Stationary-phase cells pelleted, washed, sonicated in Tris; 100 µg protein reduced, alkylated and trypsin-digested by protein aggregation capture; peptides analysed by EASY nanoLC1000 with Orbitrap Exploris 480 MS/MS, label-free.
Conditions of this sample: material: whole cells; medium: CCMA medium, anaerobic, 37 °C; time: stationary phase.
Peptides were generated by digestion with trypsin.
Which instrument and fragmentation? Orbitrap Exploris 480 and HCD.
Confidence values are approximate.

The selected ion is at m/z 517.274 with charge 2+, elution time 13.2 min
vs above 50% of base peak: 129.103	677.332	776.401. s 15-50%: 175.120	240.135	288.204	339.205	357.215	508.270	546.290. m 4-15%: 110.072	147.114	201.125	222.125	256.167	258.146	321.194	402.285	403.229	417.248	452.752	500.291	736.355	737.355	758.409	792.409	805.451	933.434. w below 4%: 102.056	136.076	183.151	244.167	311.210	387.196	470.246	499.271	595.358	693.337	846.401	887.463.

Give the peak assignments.
175.120 (y(1) +R), 288.204 (y(2) +L), 417.248 (y(3) +E), 546.290 (y(4) +E), 677.332 (y(5) +M), 776.401 (y(6) +V), 452.752 (y(7)²⁺ +K), 258.146 (b(2) +EK), 357.215 (b(3) +V), 887.463 (y(7)-NH3), 240.135 (b(2)-H2O), 339.205 (b(3)-H2O), 470.246 (b(4)-H2O), 102.056 (a(1)), 508.270 (precursor-H2O²⁺)

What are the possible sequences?
EKVMEELR
Conf.: 99%